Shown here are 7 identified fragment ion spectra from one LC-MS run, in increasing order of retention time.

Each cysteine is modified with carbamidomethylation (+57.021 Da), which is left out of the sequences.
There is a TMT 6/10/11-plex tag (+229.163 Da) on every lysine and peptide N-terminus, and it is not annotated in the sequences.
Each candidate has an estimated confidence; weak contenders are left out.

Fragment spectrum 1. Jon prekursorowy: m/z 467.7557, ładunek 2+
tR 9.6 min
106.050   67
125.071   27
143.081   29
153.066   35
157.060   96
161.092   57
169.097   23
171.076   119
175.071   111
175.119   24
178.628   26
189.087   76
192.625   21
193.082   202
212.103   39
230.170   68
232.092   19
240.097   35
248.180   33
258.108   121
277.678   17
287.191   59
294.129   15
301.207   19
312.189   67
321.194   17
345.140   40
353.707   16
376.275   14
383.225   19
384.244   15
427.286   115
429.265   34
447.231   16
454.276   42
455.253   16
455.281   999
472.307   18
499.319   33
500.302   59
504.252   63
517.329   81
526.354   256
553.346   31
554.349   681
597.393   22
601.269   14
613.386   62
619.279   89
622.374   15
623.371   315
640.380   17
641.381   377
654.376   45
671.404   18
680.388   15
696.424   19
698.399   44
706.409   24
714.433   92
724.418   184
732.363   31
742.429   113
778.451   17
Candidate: GPAVSTSS (99%)
PTMs: only the fixed ones
Monoisotopic mass: 933.4970 Da
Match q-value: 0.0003
Fragment annotation: y1 at 106.05; internal ST-CO at 161.09; internal PA at 169.10; internal ST-H2O at 171.08; y2-H2O at 175.07; internal ST at 189.09; y2 at 193.08; whole tag at 230.17; b1 at 287.19; y3 at 294.13; b2 at 384.24; a3 at 427.29; b3 at 455.28; a4 at 526.35; b4 at 554.35; a5 at 613.39; b5-H2O at 623.37; b5 at 641.38; a6 at 714.43; b6-H2O at 724.42; b6 at 742.43

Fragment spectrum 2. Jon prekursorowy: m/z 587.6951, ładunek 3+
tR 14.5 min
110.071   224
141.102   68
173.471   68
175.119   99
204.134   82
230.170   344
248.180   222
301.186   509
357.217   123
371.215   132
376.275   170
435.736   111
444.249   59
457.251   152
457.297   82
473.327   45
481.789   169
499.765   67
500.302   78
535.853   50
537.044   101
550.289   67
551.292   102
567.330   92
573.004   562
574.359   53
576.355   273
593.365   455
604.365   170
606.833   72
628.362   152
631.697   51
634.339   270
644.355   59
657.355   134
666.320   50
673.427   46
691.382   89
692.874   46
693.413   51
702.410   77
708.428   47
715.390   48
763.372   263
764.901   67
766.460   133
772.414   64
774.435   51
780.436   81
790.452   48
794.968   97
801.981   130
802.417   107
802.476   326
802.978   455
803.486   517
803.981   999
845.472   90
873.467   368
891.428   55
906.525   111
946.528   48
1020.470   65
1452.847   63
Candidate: GEVVKVDAEK (90%)
PTMs: only the fixed ones
Monoisotopic mass: 1760.0652 Da
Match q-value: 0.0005
Fragment annotation: whole tag at 230.17; y1 at 376.28; b6++ at 535.85; y6++ at 574.36; y3 at 576.36; b7++ at 593.37; y8++ at 673.43; y4 at 691.38; b9++ at 693.41; y5 at 790.45

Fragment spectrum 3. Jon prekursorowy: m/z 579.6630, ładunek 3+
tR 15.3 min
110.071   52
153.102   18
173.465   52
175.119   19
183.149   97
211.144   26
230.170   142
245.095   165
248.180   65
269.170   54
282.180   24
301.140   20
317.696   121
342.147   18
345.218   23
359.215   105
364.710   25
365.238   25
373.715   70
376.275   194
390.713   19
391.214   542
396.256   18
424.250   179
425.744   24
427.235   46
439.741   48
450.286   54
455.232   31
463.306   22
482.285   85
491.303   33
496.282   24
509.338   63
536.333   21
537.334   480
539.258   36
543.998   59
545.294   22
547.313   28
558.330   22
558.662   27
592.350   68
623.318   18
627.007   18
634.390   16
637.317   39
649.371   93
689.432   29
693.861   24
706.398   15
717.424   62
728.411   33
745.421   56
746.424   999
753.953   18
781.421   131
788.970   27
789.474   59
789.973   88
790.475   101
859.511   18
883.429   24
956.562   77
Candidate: GHIPM[+15.9949]PLPGTDK (99%)
PTMs: oxidation on M5
Monoisotopic mass: 1735.9697 Da
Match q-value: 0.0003
Fragment annotation: imm(H) at 110.07; internal IP-CO at 183.15; internal IP at 211.14; whole tag at 230.17; internal PM[+15.9949] at 245.10; b3++ at 269.17; b4++ at 317.70; internal PM[+15.9949]P at 342.15; y5-H2O++ at 364.71; y5++ at 373.72; y1 at 376.28; b5++ at 391.21; a2 at 396.26; b2 at 424.25; b6++ at 439.74; internal IPM[+15.9949]P at 455.23; y2 at 491.30; b7++ at 496.28; a3 at 509.34; b3 at 537.33; precursor-CH4SO+++ at 558.33; precursor-CH4SO+++ iso1 at 558.66; y3 at 592.35; b4 at 634.39; y4 at 649.37; b5-CH4SO at 717.42; y5-H2O at 728.41; y5 at 746.42; b5 at 781.42; y6 at 859.51; y7 at 956.56

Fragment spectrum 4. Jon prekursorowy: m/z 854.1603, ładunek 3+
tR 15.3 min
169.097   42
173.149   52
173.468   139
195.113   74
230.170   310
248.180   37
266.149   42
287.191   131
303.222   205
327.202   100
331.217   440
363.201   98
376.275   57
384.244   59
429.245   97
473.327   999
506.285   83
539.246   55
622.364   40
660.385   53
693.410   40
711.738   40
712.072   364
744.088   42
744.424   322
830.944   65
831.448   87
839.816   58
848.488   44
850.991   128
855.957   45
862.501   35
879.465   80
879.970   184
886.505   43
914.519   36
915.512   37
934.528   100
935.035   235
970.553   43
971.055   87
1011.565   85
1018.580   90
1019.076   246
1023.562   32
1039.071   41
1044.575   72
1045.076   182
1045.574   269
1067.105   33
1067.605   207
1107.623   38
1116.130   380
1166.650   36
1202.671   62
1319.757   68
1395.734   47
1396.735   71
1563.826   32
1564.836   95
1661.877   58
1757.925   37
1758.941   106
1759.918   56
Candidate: TPPPAPAPQRPPLPPQTDPK (90%)
PTMs: only the fixed ones
Monoisotopic mass: 2559.4579 Da
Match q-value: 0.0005
Fragment annotation: whole tag at 230.17; internal PPA at 266.15; a1 at 303.22; b1 at 331.22; internal PPPA at 363.20; y1 at 376.28; y2 at 473.33; y7++ at 506.29; internal PPQTD at 539.25; b4 at 622.36; b5 at 693.41; y18+++ at 711.74; y19+++ at 744.09; precursor-NH3+++ at 848.49; y6 at 914.52; y15++ at 934.53; y7 at 1011.57; y17++ at 1018.58; b18++ at 1044.58; y18++ at 1067.11; y8-NH3 at 1107.62

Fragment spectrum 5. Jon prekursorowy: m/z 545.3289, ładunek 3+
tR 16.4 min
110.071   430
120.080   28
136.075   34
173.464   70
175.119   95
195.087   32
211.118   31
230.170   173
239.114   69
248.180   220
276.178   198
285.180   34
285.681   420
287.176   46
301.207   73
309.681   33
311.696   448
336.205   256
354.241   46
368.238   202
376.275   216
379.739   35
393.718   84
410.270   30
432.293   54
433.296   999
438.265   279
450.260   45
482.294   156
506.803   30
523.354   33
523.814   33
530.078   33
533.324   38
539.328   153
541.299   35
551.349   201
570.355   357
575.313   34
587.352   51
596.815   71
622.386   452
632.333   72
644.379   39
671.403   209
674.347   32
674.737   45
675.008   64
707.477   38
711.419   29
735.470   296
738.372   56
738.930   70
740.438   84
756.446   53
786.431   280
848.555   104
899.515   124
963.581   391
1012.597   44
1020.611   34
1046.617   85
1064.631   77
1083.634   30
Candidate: AHLALLDTHGK (99%)
PTMs: only the fixed ones
Monoisotopic mass: 1632.9717 Da
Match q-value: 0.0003
Fragment annotation: imm(H) at 110.07; internal HG at 195.09; internal TH-CO at 211.12; whole tag at 230.17; internal TH at 239.11; b3++ at 276.18; y3++ at 285.68; b1 at 301.21; b4++ at 311.70; y4++ at 336.21; b5++ at 368.24; y1 at 376.28; y5++ at 393.72; a2 at 410.27; y2 at 433.30; b2 at 438.27; y6++ at 450.26; b7++ at 482.29; y7++ at 506.80; a3 at 523.35; b8-H2O++ at 523.81; precursor-H2O+++ at 539.33; b3 at 551.35; y3 at 570.36; b4 at 622.39; y4 at 671.40; a5 at 707.48; b5 at 735.47; y5 at 786.43; b6 at 848.56; y6 at 899.52; b7 at 963.58; y7 at 1012.60; b8-H2O at 1046.62; b8 at 1064.63; y8 at 1083.63

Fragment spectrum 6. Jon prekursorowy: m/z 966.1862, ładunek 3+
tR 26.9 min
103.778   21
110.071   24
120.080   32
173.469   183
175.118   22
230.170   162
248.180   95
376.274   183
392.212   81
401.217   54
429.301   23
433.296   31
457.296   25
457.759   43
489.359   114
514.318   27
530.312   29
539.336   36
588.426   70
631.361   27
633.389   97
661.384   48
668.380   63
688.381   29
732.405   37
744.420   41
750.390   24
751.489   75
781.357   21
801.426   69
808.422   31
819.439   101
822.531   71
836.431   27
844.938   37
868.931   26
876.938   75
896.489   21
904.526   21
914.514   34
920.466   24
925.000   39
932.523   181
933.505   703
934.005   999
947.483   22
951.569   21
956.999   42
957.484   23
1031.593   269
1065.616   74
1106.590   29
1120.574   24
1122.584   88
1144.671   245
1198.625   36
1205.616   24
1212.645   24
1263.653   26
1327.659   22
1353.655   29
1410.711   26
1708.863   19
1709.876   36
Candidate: SGGVTTSLVLPGSANNM[+15.9949]GGEAYVIK (99%)
PTMs: oxidation on M17
Monoisotopic mass: 2895.5418 Da
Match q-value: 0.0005
Fragment annotation: whole tag at 230.17; y1 at 376.27; y2 at 489.36; b4 at 530.31; y3 at 588.43; b5 at 631.36; b6 at 732.41; y4 at 751.49; b7-H2O at 801.43; b7 at 819.44; y5 at 822.53; y15-CH4SO++ at 844.94; y15++ at 876.94; a8 at 904.53; b8-H2O at 914.51; b8 at 932.52; y6 at 951.57; b9 at 1031.59; y8 at 1065.62; b10 at 1144.67; y9 at 1212.65

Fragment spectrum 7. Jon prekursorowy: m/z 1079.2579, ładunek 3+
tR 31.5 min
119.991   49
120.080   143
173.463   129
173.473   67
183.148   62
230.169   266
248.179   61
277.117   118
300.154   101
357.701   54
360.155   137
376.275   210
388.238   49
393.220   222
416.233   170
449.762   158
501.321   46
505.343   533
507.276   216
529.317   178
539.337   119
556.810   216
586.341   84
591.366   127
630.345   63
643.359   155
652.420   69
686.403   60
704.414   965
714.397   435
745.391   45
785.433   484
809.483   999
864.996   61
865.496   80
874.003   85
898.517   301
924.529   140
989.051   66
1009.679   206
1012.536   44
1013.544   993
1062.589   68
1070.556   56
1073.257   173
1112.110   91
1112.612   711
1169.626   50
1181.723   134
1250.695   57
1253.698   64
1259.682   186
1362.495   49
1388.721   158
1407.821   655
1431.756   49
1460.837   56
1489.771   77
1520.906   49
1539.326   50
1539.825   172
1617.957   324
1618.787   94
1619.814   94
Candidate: GEIGGAALDVFETEPLPEGDKLYK (99%)
PTMs: only the fixed ones
Monoisotopic mass: 3234.7632 Da
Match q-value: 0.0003
Fragment annotation: imm(F) at 120.08; whole tag at 230.17; internal FE at 277.12; internal EIG at 300.15; y1 at 376.28; a2 at 388.24; b2 at 416.23; a3 at 501.32; y4++ at 505.34; b3 at 529.32; y2 at 539.34; b4 at 586.34; y6++ at 591.37; b5 at 643.36; y3 at 652.42; a6 at 686.40; y8++ at 704.41; b6 at 714.40; b7 at 785.43; y10++ at 809.48; y11-H2O++ at 865.00; y11-NH3++ at 865.50; y11++ at 874.00; b8 at 898.52; y12++ at 924.53; y13++ at 989.05; y4 at 1009.68; b9 at 1013.54; y14++ at 1062.59; precursor-H2O+++ at 1073.26; y15++ at 1112.11; b10 at 1112.61; y16++ at 1169.63; y6 at 1181.72; b11 at 1259.68; b12 at 1388.72; y8 at 1407.82; b13 at 1489.77; y9 at 1520.91; y10 at 1617.96

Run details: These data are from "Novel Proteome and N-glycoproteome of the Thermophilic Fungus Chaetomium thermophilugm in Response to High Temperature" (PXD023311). The biological source of the sample is Thermochaetoides thermophila. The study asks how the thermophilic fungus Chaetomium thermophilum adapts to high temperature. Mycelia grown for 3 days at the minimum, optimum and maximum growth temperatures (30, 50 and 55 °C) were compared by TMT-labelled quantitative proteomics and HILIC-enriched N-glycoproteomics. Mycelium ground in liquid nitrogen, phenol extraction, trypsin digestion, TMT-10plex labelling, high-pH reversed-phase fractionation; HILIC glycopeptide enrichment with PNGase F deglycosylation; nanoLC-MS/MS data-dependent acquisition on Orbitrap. Conditions of this sample: strain: CGMCC 3.17990; material: mycelium; medium: CCM medium; time: 3 days growth; temperature: 30, 50 and 55 °C mixed in one TMT set; fraction: 13. Enzymatic digestion was performed using trypsin. Recorded with HCD fragmentation (instrument: Q Exactive Plus).